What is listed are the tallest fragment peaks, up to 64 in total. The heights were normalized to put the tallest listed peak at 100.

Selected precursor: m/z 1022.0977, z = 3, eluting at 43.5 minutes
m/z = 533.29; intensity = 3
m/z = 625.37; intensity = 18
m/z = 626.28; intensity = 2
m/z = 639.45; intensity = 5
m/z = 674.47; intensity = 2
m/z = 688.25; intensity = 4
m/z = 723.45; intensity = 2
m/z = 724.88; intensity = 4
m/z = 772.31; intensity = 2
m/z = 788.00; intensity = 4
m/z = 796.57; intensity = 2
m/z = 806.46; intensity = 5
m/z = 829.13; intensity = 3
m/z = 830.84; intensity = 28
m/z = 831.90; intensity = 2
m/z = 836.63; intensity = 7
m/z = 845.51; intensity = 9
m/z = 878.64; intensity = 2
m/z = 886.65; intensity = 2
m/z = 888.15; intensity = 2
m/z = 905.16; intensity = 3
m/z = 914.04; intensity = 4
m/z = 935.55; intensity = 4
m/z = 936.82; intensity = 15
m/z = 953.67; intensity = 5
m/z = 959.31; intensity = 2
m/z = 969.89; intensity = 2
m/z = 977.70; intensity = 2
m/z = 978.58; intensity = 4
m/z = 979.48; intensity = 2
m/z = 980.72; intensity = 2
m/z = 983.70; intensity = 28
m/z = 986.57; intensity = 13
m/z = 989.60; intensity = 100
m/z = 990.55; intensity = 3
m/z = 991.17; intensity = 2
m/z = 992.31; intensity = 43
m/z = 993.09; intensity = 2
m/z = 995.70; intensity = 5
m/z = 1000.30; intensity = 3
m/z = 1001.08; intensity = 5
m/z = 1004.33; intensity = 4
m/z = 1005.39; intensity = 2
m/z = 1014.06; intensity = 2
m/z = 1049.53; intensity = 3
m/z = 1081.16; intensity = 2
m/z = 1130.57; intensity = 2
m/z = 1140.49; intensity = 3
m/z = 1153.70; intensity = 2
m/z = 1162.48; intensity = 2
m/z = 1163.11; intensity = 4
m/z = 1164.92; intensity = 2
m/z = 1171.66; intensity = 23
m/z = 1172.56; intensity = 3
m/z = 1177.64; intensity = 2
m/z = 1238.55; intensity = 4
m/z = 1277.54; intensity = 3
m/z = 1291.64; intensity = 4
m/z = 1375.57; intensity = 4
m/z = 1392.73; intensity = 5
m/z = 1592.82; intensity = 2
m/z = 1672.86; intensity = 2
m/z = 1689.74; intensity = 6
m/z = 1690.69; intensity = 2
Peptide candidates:
1. [TMT6plex]-YYS[Phospho]PC[Carbamidomethyl]EEHPAETNQNEGSESGTIR | 0.98
Modifications: a TMT 6/10/11-plex tag on the N-terminus, phosphorylation on S3 and carbamidomethylation on C5
Theoretical neutral mass: 3063.2756 Da
Precursor mass error: -1.4 ppm
Cleavages seen: 12 of 23
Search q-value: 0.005
Protein match: Rho guanine nucleotide exchange factor 5 (ARHGEF5, Q12774)
Order not fixed by the main ion series: Y1-S3, P4-E6, A10-E11, G17-E19, S20-R24
What each peak is: 533.29: y5, 625.37: b3-H3PO4, 626.28: b3-H3PO4 iso1, 639.45: b8-H3PO4++, 806.46: y8, 845.51: y16++, 914.04: y17++, 935.55: y9, 978.58: y18++, 989.60: prec-H3PO4+++, 1049.53: y10, 1081.16: b16-H3PO4++, 1140.49: b7-H3PO4, 1171.66: y21++, 1177.64: y11, 1238.55: b7, 1277.54: b8-H3PO4, 1291.64: y12, 1375.57: b8, 1392.73: y13, 1592.82: y15, 1689.74: y16, 1690.69: y16 iso1

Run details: The sample material stems from Homo sapiens. Sample details: fraction: 2. The peptides result from digestion with trypsin. Fragmentation was carried out by CID, with Orbitrap Fusion Lumos as the instrument. Low-resolution MS/MS; allow 0.5 m/z on fragment masses.